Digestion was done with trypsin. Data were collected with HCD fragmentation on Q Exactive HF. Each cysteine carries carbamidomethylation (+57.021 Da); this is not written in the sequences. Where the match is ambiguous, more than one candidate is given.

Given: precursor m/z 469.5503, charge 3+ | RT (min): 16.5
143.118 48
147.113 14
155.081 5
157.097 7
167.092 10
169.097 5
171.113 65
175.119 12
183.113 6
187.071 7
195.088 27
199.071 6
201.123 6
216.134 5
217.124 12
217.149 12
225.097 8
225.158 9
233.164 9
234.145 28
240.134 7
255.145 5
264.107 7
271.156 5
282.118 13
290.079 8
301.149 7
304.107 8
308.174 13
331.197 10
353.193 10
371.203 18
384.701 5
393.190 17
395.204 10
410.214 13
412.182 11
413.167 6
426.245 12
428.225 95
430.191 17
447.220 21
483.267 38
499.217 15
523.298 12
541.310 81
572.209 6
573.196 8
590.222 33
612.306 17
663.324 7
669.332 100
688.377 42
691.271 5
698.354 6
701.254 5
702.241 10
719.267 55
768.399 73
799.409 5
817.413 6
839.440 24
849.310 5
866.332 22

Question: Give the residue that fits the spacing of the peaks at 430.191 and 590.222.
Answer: The gap comes to 160.031. The residue that fits is cysteine (C) with carbamidomethylation, residue mass 160.031.

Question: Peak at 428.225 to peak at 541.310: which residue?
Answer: They sit 113.085 apart, and that matches leucine or isoleucine (L/I) (residue mass 113.084).

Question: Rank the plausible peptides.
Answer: KGDECEFLGHSK
Match probability: 0.99

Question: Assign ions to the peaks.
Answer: 147.113 y1; 234.145 y2; 371.203 y3; 428.225 y4; 541.310 y5; 271.156 y5^2+; 688.377 y6; 817.413 y7; 301.149 b3; 430.191 b4; 590.222 b5; 719.267 b6; 866.332 b7; 216.134 y2-18; 353.193 y3-18; 410.214 y4-18; 523.298 y5-18; 799.409 y7-18; 169.097 b2-17; 412.182 b4-18; 413.167 b4-17; 572.209 b5-18; 573.196 b5-17; 701.254 b6-18; 702.241 b6-17; 849.310 b7-17; 691.271 a6; 143.118 internal LG-28; 167.092 internal GH-28; 171.113 internal LG; 195.088 internal GH; 225.097 internal HS; 264.107 internal GHS-18; 282.118 internal GHS; 290.079 internal EC; 308.174 internal LGH; 395.204 internal LGHS; 447.220 internal EFLG

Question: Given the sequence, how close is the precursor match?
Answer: m/z (calc) = 469.5505; error = -0.4 ppm.

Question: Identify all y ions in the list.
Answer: y1, y2, y3, y4, y5, y6 and y7.

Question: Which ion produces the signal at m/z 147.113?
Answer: Peak at m/z 147.113, assigned y1: the last residue (K), charge 1+.